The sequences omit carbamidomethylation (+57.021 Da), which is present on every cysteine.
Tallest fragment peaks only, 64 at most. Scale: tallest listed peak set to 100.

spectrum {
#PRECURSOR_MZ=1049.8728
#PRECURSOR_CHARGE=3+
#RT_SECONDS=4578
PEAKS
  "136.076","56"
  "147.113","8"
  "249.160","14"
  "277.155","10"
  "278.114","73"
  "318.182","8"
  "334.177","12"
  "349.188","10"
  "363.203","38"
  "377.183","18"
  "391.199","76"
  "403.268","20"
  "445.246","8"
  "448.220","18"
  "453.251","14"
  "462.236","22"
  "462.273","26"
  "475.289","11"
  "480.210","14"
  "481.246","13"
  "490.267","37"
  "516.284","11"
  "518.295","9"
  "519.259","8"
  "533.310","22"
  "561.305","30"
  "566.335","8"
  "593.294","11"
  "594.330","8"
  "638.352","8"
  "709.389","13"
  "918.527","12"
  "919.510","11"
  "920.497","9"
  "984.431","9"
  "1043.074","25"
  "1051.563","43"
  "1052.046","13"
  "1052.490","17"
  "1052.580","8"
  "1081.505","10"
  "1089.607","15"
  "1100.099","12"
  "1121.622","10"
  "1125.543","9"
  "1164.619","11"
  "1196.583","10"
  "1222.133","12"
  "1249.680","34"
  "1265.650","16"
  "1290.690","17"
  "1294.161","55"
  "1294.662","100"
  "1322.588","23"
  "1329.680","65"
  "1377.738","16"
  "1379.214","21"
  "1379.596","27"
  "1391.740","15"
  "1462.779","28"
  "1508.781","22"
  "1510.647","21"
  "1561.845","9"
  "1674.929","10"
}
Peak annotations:
136.08  immonium Y
147.11  y1+
249.16  int(YI-CO)
277.16  int(YI)
278.11  b3+
334.18  int(GYI)
363.20  a4+
391.20  b4+
403.27  y4+
462.27  a5+
490.27  b5+
518.30  y5+
533.31  a6+
561.31  b6+
918.53  y9+
1043.07  y21++
1100.10  y22++
1164.62  y23++
1222.13  y24++
1265.65  y25++
1290.69  y13+
1294.16  y26++
1294.66  y26++ iso1
1329.68  y27++
1379.21  y28++
1391.74  y14+
1462.78  y15+
1508.78  y30-NH3++
1561.85  y16+
1674.93  y17+
Call: GGYIVAGSDENPDVVLVATGSEVSTLVDGAKK 99%
Modifications: none
Elemental formula: C136H223N35O50
Monoisotopic mass: 3146.5983 Da
Error: -0.6 ppm
Share of listed intensity explained: 64%
Precursor neutral mass: 3146.597 Da
Residues the ladder does not order: G1-Y3, P12-V15, G20-V23, S24-V27, G29-K31

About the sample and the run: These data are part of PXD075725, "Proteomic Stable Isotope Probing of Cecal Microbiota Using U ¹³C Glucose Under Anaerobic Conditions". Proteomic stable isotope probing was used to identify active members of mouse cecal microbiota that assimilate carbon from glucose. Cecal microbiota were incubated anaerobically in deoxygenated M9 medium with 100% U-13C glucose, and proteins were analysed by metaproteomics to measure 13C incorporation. Recorded for this sample: organism: mouse cecal microbiota; treatment: 100% U-13C glucose labelling; medium: deoxygenated M9 medium with 0.3 g/L sodium thioglycolate; setting: anaerobic incubation. enzyme=trypsin. MS2 spectra: HCD, acquired on Orbitrap Fusion Lumos.